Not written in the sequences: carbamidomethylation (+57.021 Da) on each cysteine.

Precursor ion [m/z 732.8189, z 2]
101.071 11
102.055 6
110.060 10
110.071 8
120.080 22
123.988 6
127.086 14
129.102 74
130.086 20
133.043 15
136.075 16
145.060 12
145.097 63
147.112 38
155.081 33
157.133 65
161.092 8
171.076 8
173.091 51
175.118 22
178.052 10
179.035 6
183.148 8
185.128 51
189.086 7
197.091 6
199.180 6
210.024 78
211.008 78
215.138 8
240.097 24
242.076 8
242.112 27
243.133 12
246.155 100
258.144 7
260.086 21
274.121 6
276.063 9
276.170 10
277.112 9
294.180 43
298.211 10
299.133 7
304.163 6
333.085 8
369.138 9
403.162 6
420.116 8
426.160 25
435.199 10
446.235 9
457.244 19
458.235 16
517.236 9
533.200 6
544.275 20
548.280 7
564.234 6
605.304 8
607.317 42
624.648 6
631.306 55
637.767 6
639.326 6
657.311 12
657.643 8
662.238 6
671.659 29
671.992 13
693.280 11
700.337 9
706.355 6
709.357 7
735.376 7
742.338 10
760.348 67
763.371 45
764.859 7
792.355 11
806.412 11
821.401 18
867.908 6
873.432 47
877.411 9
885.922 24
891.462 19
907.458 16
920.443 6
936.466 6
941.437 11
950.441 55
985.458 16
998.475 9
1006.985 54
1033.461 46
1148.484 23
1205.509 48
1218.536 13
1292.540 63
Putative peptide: ATSGDCLESSYFK
How sure: 99%
Elemental formula: C62H93N15O24S; Calculated mass: 1463.6239 Da; Error: -0.4 ppm; Precursor neutral mass: 1463.623 Da; Stretches of unproven order: A1-T2
Interpreted peaks:
- 129.102: y1-H2O
- 760.348: y6
- 145.097: a2
- 1292.540: y11
- 631.306: y5
- 173.091: b2
- 1205.509: y10
- 873.432: y7
- 1033.461: y8
- 294.180: y2
- 147.112: y1
- 155.081: b2-H2O
- 242.112: b3-H2O
- 1148.484: y9
- 120.080: immonium F
- 260.086: internal SGD
- 544.275: y4
- 130.086: y1-NH3
- 457.244: y3
- 136.075: immonium Y
- 133.043: immonium C(cam)
- 742.338: y6-H2O
- 276.170: y2-H2O
- 517.236: y8++
- 420.116: internal SGDC
- 333.085: internal GDC
- 242.076: internal SGD-H2O
- 299.133: b4-H2O
- 637.767: y11-H2O++
- 102.055: immonium E
- 403.162: internal CLE

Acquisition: Sample from Mus musculus. Recorded for this sample: strain: E14TG2a embryonic stem cells; material: nuclear extract; genotype: 3xHA-E2F6 expressing; treatment: anti-HA immunoprecipitation. Acquisition was done on Q Exactive Plus.